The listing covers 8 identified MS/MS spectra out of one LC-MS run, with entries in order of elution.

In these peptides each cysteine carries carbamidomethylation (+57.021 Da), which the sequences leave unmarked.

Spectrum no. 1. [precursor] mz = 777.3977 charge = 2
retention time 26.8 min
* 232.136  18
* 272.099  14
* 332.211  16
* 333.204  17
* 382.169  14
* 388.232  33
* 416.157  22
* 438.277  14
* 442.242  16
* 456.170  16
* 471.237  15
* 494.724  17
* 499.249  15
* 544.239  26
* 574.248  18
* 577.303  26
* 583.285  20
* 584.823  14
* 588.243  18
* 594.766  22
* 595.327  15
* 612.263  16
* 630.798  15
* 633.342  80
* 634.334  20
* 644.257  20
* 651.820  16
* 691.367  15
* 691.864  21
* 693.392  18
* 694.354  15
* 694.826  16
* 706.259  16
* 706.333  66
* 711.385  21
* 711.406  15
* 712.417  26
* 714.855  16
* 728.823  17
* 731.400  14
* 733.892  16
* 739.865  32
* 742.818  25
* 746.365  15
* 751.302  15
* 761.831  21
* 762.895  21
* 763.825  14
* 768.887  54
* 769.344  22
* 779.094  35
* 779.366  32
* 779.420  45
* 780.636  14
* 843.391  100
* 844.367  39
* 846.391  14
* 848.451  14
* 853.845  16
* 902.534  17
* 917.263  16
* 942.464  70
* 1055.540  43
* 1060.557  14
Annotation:
* 843.391 = y8
* 633.342 = y12 2+
* 942.464 = y9
* 706.333 = y7
* 768.887 = parent-NH3 2+
* 1055.540 = y10
* 388.232 = y4
* 232.136 = y2
* 693.392 = b7-H2O
* 733.892 = y14 2+
* 456.170 = HCSA internal
* 442.242 = y5-NH3
* 499.249 = b5
* 711.406 = b7
* 584.823 = y11 2+
* 848.451 = b8
Suggested sequence: SSNPILVHCSAGVGR
Confidence: confident
PTMs: only the fixed ones
Cleavages seen: 9 of 14
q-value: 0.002

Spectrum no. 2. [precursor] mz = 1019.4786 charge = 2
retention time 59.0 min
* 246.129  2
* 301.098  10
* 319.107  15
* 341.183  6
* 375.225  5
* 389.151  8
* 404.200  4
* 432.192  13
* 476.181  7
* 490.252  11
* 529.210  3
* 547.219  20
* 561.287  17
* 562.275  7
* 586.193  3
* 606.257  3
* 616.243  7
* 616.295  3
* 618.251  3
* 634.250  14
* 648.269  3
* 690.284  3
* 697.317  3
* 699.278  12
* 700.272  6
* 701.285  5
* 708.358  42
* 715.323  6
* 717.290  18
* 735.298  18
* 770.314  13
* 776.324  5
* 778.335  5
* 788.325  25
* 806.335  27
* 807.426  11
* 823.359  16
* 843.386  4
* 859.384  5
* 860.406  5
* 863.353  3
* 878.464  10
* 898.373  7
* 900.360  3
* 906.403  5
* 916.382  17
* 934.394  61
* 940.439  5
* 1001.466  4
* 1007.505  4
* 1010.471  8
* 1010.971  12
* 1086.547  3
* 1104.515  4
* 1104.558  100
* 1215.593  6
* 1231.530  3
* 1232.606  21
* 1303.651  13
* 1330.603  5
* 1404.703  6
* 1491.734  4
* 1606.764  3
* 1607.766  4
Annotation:
* 1104.558 = y10
* 934.394 = b9
* 708.358 = y6
* 806.335 = b8
* 788.325 = b8-H2O
* 547.219 = b5
* 717.290 = b7-H2O
* 735.298 = b7
* 561.287 = y5
* 916.382 = b9-H2O
* 319.107 = b3
* 634.250 = b6
* 1303.651 = y12
* 432.192 = b4
* 1010.971 = parent-NH3 2+
* 807.426 = y7
* 490.252 = y4
* 301.098 = b3-H2O
* 878.464 = y8
* 389.151 = CID internal
* 1010.471 = parent-H2O 2+
* 476.181 = SCID internal
* 616.243 = b6-H2O
* 1404.703 = y13
* 1215.593 = y11-NH3
* 1330.603 = b13
* 375.225 = y3
* 940.439 = y17 2+
* 906.403 = a9
* 1607.766 = y15 iso1
* 404.200 = a4
* 1007.505 = y9
* 1491.734 = y14
* 1606.764 = y15
* 1231.530 = b12
* 529.210 = b5-H2O
* 1086.547 = y10-H2O
* 606.257 = a6
Suggested sequence: ASCIDSTAQPEAVFADEVK
Confidence: confident
PTMs: only the fixed ones
Cleavages seen: 15 of 18
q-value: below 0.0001

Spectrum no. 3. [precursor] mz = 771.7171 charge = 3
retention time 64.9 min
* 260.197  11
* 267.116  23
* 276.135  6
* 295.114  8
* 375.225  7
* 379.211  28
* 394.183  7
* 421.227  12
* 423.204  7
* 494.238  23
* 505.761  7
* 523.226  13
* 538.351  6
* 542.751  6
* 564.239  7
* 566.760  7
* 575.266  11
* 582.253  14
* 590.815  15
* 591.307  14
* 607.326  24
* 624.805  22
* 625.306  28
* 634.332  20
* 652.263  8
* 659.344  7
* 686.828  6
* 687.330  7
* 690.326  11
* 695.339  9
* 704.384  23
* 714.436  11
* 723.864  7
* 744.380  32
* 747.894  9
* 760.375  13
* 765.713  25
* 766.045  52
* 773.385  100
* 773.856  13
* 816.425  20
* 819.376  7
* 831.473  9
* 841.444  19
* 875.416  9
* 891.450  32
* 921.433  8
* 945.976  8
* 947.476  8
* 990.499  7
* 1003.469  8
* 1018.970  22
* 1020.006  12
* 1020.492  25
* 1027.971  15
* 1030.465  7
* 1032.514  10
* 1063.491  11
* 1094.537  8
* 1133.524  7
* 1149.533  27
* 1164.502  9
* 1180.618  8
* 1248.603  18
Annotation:
* 766.045 = parent-NH3 3+
* 765.713 = parent-H2O 3+
* 704.384 = y6
* 1018.970 = b18-NH3 2+
* 816.425 = y15 2+
* 634.332 = y11 2+
* 841.444 = y7
* 590.815 = y10 2+
* 421.227 = y7 2+
* 260.197 = y2
* 747.894 = y14 2+
* 945.976 = y17 2+
* 1180.618 = y10
* 423.204 = b3
* 1133.524 = b10
* 375.225 = y3
* 276.135 = b2
Suggested sequence: QFFCVHGGLSPEIHTLDDIK
Confidence: confident
PTMs: only the fixed ones
Cleavages seen: 10 of 19
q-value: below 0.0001

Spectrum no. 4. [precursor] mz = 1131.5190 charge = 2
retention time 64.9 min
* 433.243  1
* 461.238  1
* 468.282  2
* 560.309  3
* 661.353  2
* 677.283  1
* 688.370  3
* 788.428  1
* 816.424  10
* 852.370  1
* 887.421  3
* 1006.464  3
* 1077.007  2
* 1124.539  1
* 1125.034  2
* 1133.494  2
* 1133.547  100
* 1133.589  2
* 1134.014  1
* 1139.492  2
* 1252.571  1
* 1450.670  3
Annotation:
* 560.309 = b5
* 887.421 = y8
* 1006.464 = y18 2+
* 661.353 = b6
* 461.238 = b4
* 433.243 = a4
* 677.283 = y6
Suggested sequence: YSPLVTSYDYDAPLNESGDR
Confidence: fairly confident
PTMs: none
Cleavages seen: 6 of 19
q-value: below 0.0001

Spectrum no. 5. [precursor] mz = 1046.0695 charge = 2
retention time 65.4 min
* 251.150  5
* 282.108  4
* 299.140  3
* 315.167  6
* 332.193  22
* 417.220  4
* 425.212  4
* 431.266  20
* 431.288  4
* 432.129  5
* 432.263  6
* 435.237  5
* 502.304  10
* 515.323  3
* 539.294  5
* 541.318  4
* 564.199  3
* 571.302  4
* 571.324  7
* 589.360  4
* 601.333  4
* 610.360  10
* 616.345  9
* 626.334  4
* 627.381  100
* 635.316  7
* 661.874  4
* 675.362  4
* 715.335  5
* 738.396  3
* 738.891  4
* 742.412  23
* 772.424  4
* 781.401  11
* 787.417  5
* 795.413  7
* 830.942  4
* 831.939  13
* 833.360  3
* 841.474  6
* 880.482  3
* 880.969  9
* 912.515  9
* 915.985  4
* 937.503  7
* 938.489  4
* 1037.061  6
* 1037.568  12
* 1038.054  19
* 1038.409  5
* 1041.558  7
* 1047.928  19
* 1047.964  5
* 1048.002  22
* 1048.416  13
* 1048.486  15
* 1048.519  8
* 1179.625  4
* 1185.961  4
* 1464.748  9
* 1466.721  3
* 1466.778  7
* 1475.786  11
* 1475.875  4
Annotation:
* 627.381 = y6
* 742.412 = y7
* 332.193 = b3
* 431.266 = b4
* 1037.568 = parent-NH3 2+
* 781.401 = b15 2+
* 1475.786 = y14
* 610.360 = y6-NH3
* 502.304 = b5
* 912.515 = y9
* 616.345 = b6
* 1464.748 = b14
* 795.413 = y15 2+
* 635.316 = PSHLEA internal
* 1041.558 = y10
* 937.503 = b9
* 1037.061 = parent-H2O 2+
* 315.167 = y3-NH3
* 841.474 = y8
* 435.237 = PSHL internal
* 251.150 = HL internal
* 1179.625 = b11
* 738.891 = y14 2+ iso1
* 830.942 = b16 2+
* 675.362 = b13 2+
* 738.396 = y14 2+
* 880.482 = b17 2+
Suggested sequence: FALVANPSHLEAVDPVVQGK
Confidence: confident
PTMs: none
Cleavages seen: 13 of 19
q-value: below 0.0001

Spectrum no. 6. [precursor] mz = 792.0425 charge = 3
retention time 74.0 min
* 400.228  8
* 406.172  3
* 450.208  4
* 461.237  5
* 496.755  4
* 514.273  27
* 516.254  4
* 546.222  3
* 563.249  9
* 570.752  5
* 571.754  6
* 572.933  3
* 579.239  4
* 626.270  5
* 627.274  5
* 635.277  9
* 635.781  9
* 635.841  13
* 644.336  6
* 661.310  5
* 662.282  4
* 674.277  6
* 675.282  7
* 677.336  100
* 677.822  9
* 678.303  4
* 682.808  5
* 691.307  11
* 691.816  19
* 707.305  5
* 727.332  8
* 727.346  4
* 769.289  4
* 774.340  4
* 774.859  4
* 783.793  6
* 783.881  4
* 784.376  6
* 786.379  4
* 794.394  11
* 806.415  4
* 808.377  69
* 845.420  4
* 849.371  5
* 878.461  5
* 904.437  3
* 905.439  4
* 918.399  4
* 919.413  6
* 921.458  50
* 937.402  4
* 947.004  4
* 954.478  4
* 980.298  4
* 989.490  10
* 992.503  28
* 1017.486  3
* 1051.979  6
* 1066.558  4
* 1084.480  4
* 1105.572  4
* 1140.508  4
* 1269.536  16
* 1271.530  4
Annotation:
* 677.336 = y5
* 808.377 = y6
* 921.458 = y7
* 992.503 = y8
* 514.273 = y4
* 1269.536 = b12
* 691.307 = b6
* 563.249 = b5
* 400.228 = y3
* 674.277 = b6-NH3
* 849.371 = b8
* 461.237 = y7 2+
* 918.399 = b9-H2O
* 905.439 = y7-NH3 iso1
* 1140.508 = b11
* 774.340 = b7-H2O
* 1105.572 = y9
* 786.379 = parent-NH3 3+
* 496.755 = y8 2+
* 406.172 = YNQ internal
* 546.222 = b5-NH3
* 904.437 = y7-NH3
Suggested sequence: VGEYNQTGSFGELALMYNQPR
Confidence: confident
PTMs: none
Cleavages seen: 11 of 20
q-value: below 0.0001

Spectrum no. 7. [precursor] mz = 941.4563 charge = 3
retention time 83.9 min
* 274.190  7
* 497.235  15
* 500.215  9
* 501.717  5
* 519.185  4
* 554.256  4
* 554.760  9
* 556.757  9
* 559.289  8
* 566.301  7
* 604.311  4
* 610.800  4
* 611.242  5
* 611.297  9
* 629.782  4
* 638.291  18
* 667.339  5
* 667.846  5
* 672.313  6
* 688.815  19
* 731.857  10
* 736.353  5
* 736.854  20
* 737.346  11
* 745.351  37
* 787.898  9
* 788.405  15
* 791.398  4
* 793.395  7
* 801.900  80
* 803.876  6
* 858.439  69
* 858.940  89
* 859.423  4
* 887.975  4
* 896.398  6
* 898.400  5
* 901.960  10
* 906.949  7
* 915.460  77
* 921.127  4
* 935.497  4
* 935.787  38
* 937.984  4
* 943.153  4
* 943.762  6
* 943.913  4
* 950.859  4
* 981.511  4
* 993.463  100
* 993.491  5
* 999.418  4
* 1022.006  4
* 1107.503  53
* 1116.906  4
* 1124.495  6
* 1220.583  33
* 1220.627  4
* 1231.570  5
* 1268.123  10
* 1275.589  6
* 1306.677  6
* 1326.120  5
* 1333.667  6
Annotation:
* 993.463 = y8
* 858.940 = b14 2+ iso1
* 801.900 = b13 2+
* 915.460 = b15 2+
* 858.439 = b14 2+
* 1107.503 = y9
* 935.787 = parent-NH3 3+
* 745.351 = b12 2+
* 1220.583 = y10
* 736.854 = b12-NH3 2+
* 688.815 = b11 2+
* 638.291 = b10 2+
* 497.235 = y8 2+
* 556.757 = b9 2+
* 500.215 = b8 2+
* 906.949 = b15-NH3 2+
* 566.301 = y4
* 793.395 = b13-NH3 2+
* 274.190 = y2
* 1275.589 = b10
* 1333.667 = y11
* 896.398 = y7
* 736.353 = b12-H2O 2+
* 667.339 = y5
* 519.185 = b4
* 999.418 = b8
* 554.256 = y9 2+
* 629.782 = b10-NH3 2+
* 610.800 = y10 2+
Suggested sequence: CKDDELTHLYTLILNPDNTYEVR
Confidence: confident
PTMs: only the fixed ones
Cleavages seen: 13 of 22
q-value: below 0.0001

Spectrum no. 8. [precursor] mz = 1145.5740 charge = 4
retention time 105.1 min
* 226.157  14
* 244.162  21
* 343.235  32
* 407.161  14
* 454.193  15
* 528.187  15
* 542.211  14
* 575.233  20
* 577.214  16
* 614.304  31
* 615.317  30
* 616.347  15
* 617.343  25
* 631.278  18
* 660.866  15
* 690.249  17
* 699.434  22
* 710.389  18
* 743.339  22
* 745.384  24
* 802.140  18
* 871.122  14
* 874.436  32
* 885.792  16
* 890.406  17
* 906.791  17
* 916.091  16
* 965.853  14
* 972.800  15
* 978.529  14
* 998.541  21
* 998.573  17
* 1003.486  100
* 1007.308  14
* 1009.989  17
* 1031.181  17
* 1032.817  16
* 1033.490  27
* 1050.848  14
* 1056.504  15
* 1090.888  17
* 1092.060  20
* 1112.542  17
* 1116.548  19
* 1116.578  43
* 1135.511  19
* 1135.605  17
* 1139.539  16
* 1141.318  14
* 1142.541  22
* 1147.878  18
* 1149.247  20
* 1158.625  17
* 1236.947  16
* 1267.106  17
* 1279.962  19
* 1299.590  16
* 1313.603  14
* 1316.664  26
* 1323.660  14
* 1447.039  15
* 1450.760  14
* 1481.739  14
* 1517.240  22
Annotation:
* 1003.486 = b8
* 874.436 = y7
* 343.235 = y3
* 614.304 = b5
* 615.317 = y10 2+
* 1316.664 = y11
* 745.384 = y6
* 743.339 = b6
* 244.162 = y2
* 1116.548 = y9
* 890.406 = b7
* 616.347 = y5
* 978.529 = y17 2+
* 1141.318 = parent-NH3 4+
Suggested sequence: EGIQWEFIDFGMDLQACIDLIEKPMGILSILEEECIVPK
Confidence: fairly confident
PTMs: only the fixed ones
Cleavages seen: 13 of 38
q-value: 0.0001

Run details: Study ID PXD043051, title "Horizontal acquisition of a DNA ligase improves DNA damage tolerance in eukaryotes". The sample was obtained from Adineta vaga. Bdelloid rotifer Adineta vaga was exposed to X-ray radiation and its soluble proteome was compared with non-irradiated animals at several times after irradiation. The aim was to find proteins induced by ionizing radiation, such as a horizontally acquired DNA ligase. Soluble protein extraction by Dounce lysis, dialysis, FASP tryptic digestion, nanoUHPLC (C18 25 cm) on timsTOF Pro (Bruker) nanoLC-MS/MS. Protease for the digest: trypsin. Spectra from timsTOF Pro.